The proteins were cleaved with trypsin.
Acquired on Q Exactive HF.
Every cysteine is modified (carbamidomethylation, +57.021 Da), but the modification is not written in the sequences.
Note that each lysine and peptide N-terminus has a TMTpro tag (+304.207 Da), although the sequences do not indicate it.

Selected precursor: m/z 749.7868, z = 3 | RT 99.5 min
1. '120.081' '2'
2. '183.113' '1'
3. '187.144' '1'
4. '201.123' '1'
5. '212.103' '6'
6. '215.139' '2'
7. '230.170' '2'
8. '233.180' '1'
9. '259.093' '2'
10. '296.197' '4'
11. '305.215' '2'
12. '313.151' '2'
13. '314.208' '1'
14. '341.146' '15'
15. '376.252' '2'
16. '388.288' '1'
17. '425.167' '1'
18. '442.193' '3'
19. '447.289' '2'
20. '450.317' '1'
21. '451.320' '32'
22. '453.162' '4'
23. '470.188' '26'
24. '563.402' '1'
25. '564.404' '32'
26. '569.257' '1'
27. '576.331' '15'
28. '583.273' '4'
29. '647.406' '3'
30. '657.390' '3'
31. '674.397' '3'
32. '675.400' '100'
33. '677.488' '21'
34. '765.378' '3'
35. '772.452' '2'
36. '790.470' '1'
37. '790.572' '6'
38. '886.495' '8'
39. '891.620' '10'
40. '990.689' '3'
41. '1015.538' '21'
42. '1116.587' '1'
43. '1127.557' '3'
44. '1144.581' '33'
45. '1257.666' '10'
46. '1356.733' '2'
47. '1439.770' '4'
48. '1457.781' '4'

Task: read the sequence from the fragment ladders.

At charge 3+, a precursor m/z of 749.7868 gives a neutral mass of 2246.339 Da.

y ladder, starting at 19.018 for water plus a proton, read from the C-terminus:
y1 451.320: +432.302 = K(+304.21)
y2 564.404: +113.084 = L/I
y3 677.488: +113.084 = L/I
y4 790.572: +113.084 = L/I
y5 891.620: +101.048 = T
y6 990.689: +99.069 = V
MH+ exceeds the last y ion by 1256.66, corresponding to a stretch that the mass alone does not identify

b-ion series, N-terminus onward, starting at 1.007 (a proton):
b1 376.252: +375.245 = A with the terminal +304.21
b2 447.289: +71.037 = A
b3 576.331: +129.042 = E
b4 675.400: +99.069 = V
b5 772.452: +97.052 = P
b6 886.495: +114.043 = N
b7 1015.538: +129.043 = E
b8 1144.581: +129.043 = E
b9 1257.666: +113.085 = L/I
b10 1356.733: +99.067 = V
b11 1457.781: +101.048 = T

It matches AAEVPNEELVTLLLK, which is 2246.338 Da by calculation. Note that the steps do not separate L from I.

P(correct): 0.99
Interpreted peaks:
451.320	y1
564.404	y2
677.488	y3
790.572	y4
891.620	y5
990.689	y6
376.252	b1
447.289	b2
576.331	b3
675.400	b4
772.452	b5
886.495	b6
1015.538	b7
1144.581	b8
1257.666	b9
1356.733	b10
1457.781	b11
657.390	b4-H2O
1127.557	b8-NH3
1439.770	b11-H2O
647.406	a4
1116.587	a8
183.113	int VT-H2O
187.144	int TL-CO
201.123	int VT
212.103	int PN
215.139	int TL
259.093	int EE
296.197	int LVT-H2O
314.208	int LVT
341.146	int PNE
470.188	int PNEE
583.273	int PNEEL
305.215	intact tag